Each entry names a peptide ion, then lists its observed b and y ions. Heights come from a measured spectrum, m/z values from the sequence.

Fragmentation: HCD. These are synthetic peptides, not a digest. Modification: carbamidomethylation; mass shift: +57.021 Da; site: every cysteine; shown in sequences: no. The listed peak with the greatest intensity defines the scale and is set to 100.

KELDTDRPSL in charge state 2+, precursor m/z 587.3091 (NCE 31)
[132.102,1] y1
[258.145,5] b2
[316.187,5] y3
[371.229,3] b3
[472.288,9] y4
[486.256,4] b4
[587.304,100] b5
[688.362,20] y6
[803.389,30] y7
[858.432,4] b7
[916.473,55] y8
[1045.516,49] y9

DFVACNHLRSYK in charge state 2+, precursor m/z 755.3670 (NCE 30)
[147.113,8] y1
[263.103,100] b2
[310.176,12] y2
[362.171,42] b3
[397.208,25] y3
[433.208,9] b4
[539.267,27] y8^2
[553.309,36] y4
[557.267,12] b9^2
[574.785,83] y9^2
[600.783,13] b10^2
[624.319,70] y10^2
[666.393,26] y5
[682.314,25] b11^2
[697.854,68] y11^2
[803.452,27] y6
[844.341,12] b7
[917.495,51] y7
[957.425,9] b8
[1077.526,37] y8
[1113.526,12] b9
[1148.563,92] y9
[1247.631,8] y10

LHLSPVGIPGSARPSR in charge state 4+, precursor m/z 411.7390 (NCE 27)
[175.119,1] y1
[251.150,3] b2
[274.663,2] b5^2
[276.488,18] y8^3
[337.191,1] y6^2
[352.708,1] b7^2
[359.204,2] y3
[364.234,3] b3
[365.701,9] y7^2
[414.228,100] y8^2
[451.266,10] b4
[470.770,1] y9^2
[499.281,26] y10^2
[548.319,3] b5
[704.409,19] b7
[817.493,2] b8

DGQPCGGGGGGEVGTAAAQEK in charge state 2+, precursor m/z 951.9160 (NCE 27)
[173.056,1] b2
[276.155,2] y2
[301.114,3] b3
[404.214,2] y3
[475.251,5] y4
[546.288,4] y5
[558.198,1] b5
[617.325,3] y6
[672.241,1] b7
[718.373,2] y7
[729.262,3] b8
[753.336,2] y17^2
[775.394,9] y8
[801.862,100] y18^2
[865.892,1] y19^2
[874.463,5] y9
[1029.369,1] b12
[1060.527,2] y11
[1117.548,3] y12
[1128.438,2] b13
[1174.570,3] y13
[1231.591,4] y14
[1288.613,4] y15
[1345.634,8] y16
[1505.665,2] y17
[1602.718,6] y18

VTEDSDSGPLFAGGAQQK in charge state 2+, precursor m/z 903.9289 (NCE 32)
[147.113,7] y1
[201.123,24] b2
[275.171,12] y2
[330.166,3] b3
[403.230,9] y3
[445.193,11] b4
[474.267,15] y4
[508.780,5] y10^2
[531.289,22] y5
[532.225,4] b5
[588.310,93] y6
[647.252,7] b6
[659.347,100] y7
[734.284,3] b7
[791.305,6] b8
[803.871,1] y16^2
[806.416,68] y8
[854.395,1] y17^2
[919.500,9] y9
[1001.442,5] b10
[1016.552,71] y10
[1073.574,61] y11
[1148.511,3] b11
[1160.606,46] y12
[1219.548,2] b12
[1275.633,23] y13
[1362.665,19] y14
[1477.692,17] y15
[1606.734,7] y16

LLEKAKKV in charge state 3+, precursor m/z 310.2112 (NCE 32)
[118.086,26] y1
[227.175,4] b2
[246.181,100] y2
[287.208,20] y5^2
[351.729,14] y6^2
[374.276,44] y3
[408.271,29] y7^2
[445.313,58] y4
[573.408,83] y5
[702.451,40] y6

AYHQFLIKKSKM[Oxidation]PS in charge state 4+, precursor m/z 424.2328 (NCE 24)
[203.103,17] y2
[235.108,8] b2
[347.184,6] y6^2
[372.167,6] b3
[406.233,3] b10^3
[411.231,14] y7^2
[467.773,36] y8^2
[487.275,100] y12^3
[497.943,8] b12^3
[500.225,6] b4
[524.315,17] y9^2
[530.294,8] b13^3
[541.629,86] y13^3
[565.265,6] y5
[597.849,6] y10^2
[647.294,14] b5
[661.879,11] y11^2
[693.360,8] y6
[760.378,3] b6
[821.455,3] y7

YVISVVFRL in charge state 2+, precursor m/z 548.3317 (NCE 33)
[132.102,3] y1
[263.139,39] b2
[288.203,1] y2
[376.223,2] b3
[435.271,7] y3
[534.340,20] y4
[633.408,16] y5
[720.440,77] y6
[833.524,100] y7
[932.593,7] y8

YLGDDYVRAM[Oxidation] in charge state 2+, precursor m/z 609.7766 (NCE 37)
[166.053,8] y1
[237.090,6] y2
[277.155,18] b2
[334.176,4] b3
[393.191,16] y3
[492.260,20] y4
[655.323,29] y5
[770.350,27] y6
[885.377,16] y7
[942.399,100] y8
[1055.483,16] y9

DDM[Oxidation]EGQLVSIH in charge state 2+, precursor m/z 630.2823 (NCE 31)
[156.077,89] y1
[231.061,10] b2
[269.161,20] y2
[356.193,100] y3
[378.097,50] b3
[455.261,43] y4
[507.139,11] b4
[515.255,16] y9^2
[564.161,3] b5
[568.345,37] y5
[692.219,9] b6
[696.404,11] y6
[753.425,62] y7
[805.303,11] b7
[882.468,33] y8
[904.372,2] b8
[1029.503,3] y9

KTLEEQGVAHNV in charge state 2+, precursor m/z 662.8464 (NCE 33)
[118.086,4] y1
[230.150,28] b2
[232.129,39] y2
[343.234,13] b3
[365.193,9] b6^2
[369.188,100] y3
[393.703,4] b7^2
[440.225,57] y4
[443.237,2] b8^2
[472.277,13] b4
[539.294,11] y5
[547.285,59] b10^2
[596.315,44] y6
[601.319,11] b5
[604.307,69] b11^2
[724.374,9] y7
[729.378,11] b6
[786.399,9] b7
[853.416,22] y8
[885.468,26] b8
[956.505,65] b9
[982.459,20] y9
[1093.564,13] b10
[1095.543,30] y10
[1196.591,24] y11

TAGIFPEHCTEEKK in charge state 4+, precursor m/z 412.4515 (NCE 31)
[147.113,25] y1
[173.092,28] b2
[230.114,18] b3
[275.208,20] y2
[343.198,3] b4
[386.513,8] y9^3
[404.250,7] y3
[435.536,7] y10^3
[466.219,29] y7^2
[530.740,9] y8^2
[579.266,100] y9^2
[634.341,7] y5
[652.801,55] y10^2
[737.853,3] y12^2
[794.371,18] y6
[931.430,18] y7
[1060.473,8] y8
[1157.526,6] y9